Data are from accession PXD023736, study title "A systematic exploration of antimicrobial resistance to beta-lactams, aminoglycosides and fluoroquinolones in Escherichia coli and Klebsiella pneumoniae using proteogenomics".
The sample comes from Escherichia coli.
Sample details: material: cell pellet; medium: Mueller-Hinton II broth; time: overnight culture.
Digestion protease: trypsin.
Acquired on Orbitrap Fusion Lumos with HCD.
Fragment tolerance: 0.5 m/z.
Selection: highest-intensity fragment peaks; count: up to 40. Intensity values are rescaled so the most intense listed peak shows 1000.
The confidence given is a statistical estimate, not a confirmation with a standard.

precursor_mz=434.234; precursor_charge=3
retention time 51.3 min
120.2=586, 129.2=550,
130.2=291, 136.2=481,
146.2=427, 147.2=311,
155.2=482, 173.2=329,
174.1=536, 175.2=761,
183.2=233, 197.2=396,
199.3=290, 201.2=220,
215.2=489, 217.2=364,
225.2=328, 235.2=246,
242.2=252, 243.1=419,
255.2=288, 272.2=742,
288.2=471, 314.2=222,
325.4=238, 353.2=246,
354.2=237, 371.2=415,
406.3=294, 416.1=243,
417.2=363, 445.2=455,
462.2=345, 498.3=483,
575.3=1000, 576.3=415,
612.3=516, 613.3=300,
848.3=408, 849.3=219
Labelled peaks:
y1 +R 175.2
y2 +P 272.2
y3 +W(kyn) 462.2
y4 +L 575.3
y5^2 +E 353.2
y7 +GS 848.3
b2 +EL 243.1
y2-NH3 255.2
a2 215.2
y7-H2O^2 or y7-NH3^2 416.1
y4 iso1 576.3
y7 iso1 849.3
Top candidate: ELIPGSELW(kyn)PR
Match probability: 90%
Lower-ranked matches: none found
Modified residues: oxidation to kynurenine on W9 | Molecular formula: C59H93N15O18 | Protein's organism: Escherichia coli | Neutral mass: 1299.680 Da | Residues the ladder does not order: E1-L2, I3-P4, G5-S6